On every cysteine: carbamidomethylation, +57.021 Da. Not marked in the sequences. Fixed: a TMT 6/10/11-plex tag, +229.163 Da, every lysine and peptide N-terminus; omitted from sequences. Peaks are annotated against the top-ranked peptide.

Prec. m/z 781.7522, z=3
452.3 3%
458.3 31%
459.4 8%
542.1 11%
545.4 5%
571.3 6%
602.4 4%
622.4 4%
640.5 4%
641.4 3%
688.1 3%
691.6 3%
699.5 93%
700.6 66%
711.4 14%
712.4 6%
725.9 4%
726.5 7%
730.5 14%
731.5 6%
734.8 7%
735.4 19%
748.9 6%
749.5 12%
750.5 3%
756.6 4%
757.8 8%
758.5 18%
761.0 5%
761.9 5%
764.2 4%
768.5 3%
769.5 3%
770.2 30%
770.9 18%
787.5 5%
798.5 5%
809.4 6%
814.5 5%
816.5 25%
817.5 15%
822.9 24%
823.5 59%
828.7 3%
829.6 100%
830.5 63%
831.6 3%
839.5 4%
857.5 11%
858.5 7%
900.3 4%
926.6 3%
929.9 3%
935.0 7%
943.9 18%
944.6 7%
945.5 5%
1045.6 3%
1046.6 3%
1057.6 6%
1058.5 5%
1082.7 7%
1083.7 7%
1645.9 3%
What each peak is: 458.3 = y(4); 545.4 = y(5) +S; 602.4 = y(6) +G; 699.5 = y(7) +P; 857.5 = y(9) +AS; 944.6 = y(10) +S; 1045.6 = y(11) +T; 757.8 = y(16)(2+); 730.5 = b(6); 829.6 = b(7) +V; 926.6 = b(8) +P; 1082.7 = b(10) +GV; 542.1 = b(10)(2+); 822.9 = b(16)(2+); 943.9 = b(19)(2+) +PGS; 768.5 = y(8)-18; 839.5 = y(9)-18; 622.4 = y(13)-18(2+); 748.9 = y(16)-18(2+); 798.5 = y(17)-18(2+); 459.4 = y(4) isotope; 731.5 = b(6) isotope; 830.5 = b(7) isotope; 858.5 = y(9) isotope; 945.5 = y(10) isotope
Proposed peptides:
1) GAASTLVPGVSETSASPGSPSVR (confident)
Modifications: only the fixed ones; Chemical formula: C96[13C]4H168N27[15N]O36; Error: +2.9 ppm; Protein match: Helicase SRCAP (SRCAP, Q6ZRS2); Position in protein: 2772-2794; Order not shown by the fragments: G1-L6, G9-V10, S11-E12, A15-S16, P20-R23

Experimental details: Organism: Homo sapiens. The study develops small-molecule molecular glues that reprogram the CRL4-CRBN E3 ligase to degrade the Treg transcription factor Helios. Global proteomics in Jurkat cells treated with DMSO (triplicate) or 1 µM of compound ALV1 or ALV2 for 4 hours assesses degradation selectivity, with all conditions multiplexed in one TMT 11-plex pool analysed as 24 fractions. Sample conditions: run type: fraction series; strain: Jurkat; material: cells; health: T-cell acute lymphoblastic leukemia cell line; time: 4 hours; tmt channels: vehicle (DMSO) x3, ALV1 1 µM, ALV2 1 µM; fraction: 24. Cleaved with trypsin. MS instrument: Orbitrap Fusion Lumos | fragmentation: CID. Expect fragment mass errors of up to 0.5 m/z.